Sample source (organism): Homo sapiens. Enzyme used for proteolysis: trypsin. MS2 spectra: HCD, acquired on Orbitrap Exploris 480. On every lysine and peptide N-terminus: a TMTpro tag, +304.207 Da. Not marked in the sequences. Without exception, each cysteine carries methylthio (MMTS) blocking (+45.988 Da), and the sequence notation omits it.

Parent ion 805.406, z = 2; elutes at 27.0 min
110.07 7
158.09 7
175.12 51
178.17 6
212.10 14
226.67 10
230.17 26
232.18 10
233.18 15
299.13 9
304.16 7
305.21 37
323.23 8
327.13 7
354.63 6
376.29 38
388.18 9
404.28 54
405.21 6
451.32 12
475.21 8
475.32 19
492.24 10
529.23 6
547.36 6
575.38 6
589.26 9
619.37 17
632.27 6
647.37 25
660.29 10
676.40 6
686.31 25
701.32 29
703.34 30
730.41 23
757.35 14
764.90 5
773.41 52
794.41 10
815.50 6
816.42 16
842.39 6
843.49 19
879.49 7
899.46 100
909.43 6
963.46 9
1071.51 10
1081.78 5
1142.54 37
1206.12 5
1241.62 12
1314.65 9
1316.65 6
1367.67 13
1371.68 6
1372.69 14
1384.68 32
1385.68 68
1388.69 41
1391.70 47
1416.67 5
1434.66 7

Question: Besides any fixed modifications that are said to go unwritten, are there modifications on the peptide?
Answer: Yes, it is modified: oxidation on M5.

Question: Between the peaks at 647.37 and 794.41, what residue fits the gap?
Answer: The residue matching the gap of 147.04 is methionine (M) with oxidation, residue mass 147.04.

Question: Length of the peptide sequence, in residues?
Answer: A total of 12 residues.

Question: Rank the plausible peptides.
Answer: VAGDM(ox)LPNSTER
Posterior probability: 99%

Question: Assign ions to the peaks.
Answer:
ion	m/z
y1-NH3	158.09
y1	175.12
int(PNS)	299.13
y2	304.16
whole tag	305.21
a1	376.29
y3-NH3	388.18
b1	404.28
y3	405.21
y4-NH3	475.21
b2	475.32
y4	492.24
int(PNSTE)	529.23
y5-NH3	589.26
a4	619.37
b4	647.37
y6-NH3	686.31
y6	703.34
b5-CH4SO	730.41
parent-CH4SO 2+	773.41
b5	794.41
y7	816.42
b6-CH4SO	843.49
y8-CH4SO	899.46
y8	963.46
y10-CH4SO	1071.51
y11-CH4SO	1142.54